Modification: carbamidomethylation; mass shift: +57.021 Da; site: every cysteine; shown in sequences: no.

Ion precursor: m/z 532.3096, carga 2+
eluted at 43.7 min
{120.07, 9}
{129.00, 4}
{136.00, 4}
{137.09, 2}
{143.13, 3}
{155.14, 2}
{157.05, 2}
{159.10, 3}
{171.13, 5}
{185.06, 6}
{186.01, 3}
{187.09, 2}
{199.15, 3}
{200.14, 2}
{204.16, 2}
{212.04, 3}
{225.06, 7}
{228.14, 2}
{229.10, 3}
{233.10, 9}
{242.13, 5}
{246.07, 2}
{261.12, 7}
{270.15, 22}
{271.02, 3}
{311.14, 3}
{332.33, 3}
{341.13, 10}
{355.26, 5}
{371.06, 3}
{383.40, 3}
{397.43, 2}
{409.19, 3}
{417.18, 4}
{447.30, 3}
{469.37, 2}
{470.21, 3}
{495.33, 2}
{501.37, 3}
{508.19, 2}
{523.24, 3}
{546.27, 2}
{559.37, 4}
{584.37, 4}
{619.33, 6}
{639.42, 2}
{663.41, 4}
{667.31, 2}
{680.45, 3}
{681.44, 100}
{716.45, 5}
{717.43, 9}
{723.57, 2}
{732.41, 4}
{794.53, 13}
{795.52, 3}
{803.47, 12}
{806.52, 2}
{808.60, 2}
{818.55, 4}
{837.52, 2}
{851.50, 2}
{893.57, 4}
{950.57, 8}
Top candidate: LGVIPNVEGR(+10.01)
Conf.: 99%
Elemental formula: C40[13C]6H80N10[15N]4O14
Calculated mass: 1062.6061 Da
Cleavages seen: 7 of 9
Source protein: NADPH:adrenodoxin oxidoreductase, mitochondrial (FDXR, P22570)
Location: 377-386
Taxon: Homo sapiens
Order not fixed by the main ion series: V7-G9
Fragment annotation:
mz,ion
143.13,a2
171.13,b2
185.06,y1
270.15,b3
341.13,y6^2+
355.26,a4
383.40,b4
470.21,y4
584.37,y5
663.41,y6-H2O
681.44,y6
794.53,y7
795.52,y7 13C
893.57,y8
950.57,y9

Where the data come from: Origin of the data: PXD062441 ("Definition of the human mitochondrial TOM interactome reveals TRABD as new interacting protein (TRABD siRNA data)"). Taxonomy: Homo sapiens. Conditions of this sample: strain: HEK293 Flp-In T-REx; material: whole cell lysate; medium: SILAC DMEM high glucose with 10% dialyzed FBS; time: 72 h after siRNA transfection; silac mix: TRABD siRNA versus non-targeting siRNA. Protease for the digest: trypsin. Tandem mass spectra were obtained on Orbitrap Ascend by means of HCD fragmentation. Low-resolution MS/MS; allow 0.5 m/z on fragment masses.